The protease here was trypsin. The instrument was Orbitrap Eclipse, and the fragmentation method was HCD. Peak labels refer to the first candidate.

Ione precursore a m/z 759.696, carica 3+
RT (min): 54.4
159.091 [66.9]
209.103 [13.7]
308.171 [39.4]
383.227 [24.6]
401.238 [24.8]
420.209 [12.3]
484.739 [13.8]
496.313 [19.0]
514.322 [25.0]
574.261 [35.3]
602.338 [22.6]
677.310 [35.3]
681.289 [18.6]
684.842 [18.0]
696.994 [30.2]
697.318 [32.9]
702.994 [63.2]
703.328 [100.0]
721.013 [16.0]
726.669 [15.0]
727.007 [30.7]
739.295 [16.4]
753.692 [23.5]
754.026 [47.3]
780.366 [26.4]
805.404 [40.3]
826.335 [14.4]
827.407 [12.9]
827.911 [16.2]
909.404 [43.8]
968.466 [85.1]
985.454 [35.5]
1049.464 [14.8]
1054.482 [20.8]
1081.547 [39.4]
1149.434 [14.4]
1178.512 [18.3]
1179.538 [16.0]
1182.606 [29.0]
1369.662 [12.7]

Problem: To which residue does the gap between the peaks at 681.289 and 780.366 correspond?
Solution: The gap equals 99.077 and corresponds to valine (V), which has a residue mass of 99.068.

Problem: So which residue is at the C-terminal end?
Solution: Lysine, symbol K.

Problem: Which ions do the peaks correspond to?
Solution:
- y4, 420.209
- y6 +EQ, 677.310
- y7 +K, 805.404
- y8 +Y, 968.466
- y8++, 484.739
- y9 +I, 1081.547
- y10 +T, 1182.606
- y11++ +W, 684.842
- y14++ +GVE, 827.407
- y17++ +SND, 985.454
- y18+++ +H, 702.994
- y19+++ +A, 726.669
- b3 +VAH, 308.171
- b7, 681.289
- b8 +V, 780.366
- b9 +E, 909.404
- b11-H2O, 1178.512
- p-H2O+++, 753.692
- p-NH3+++, 754.026
- internal AH, 209.103
- Imm-W, 159.091
- y18+++ isotope, 703.328
- y19+++ isotope, 727.007
- y14++ isotope, 827.911

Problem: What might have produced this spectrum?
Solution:
  VAHSNDGVEWTIYKEQGTDK (secure)